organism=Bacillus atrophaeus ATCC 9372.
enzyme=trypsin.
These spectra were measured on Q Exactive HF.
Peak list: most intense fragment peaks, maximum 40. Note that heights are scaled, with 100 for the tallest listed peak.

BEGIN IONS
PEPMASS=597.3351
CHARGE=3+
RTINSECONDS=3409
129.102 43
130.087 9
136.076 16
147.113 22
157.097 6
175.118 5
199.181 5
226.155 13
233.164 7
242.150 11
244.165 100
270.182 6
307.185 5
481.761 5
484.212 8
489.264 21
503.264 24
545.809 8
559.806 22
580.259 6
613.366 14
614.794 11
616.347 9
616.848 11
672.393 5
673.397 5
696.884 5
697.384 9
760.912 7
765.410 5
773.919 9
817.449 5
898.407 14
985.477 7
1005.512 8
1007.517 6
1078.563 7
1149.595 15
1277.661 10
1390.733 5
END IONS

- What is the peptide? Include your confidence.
  GVIQAAGRDHIIISDPK
P(correct): 0.99

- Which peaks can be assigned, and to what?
  129.102  a2
130.087  y1-NH3
147.113  y1
157.097  b2
226.155  y2-H2O
242.150  int IQ
244.165  y2
270.182  b3
503.264  b10 2+
559.806  b11 2+
616.347  b12 2+
616.848  b12 2+ iso1
672.393  y6
696.884  y13 2+
760.912  y14 2+
765.410  b15-NH3 2+
773.919  b15 2+
817.449  y15 2+
1005.512  b10

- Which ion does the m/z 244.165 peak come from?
  You are looking at y2 at m/z 244.165, which corresponds to the last 2 residues (PK), charge 1+.

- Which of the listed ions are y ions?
  y1, y2, y6, y13, y14 and y15.

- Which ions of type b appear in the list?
  b2, b3, b10, b11, b12 and b15.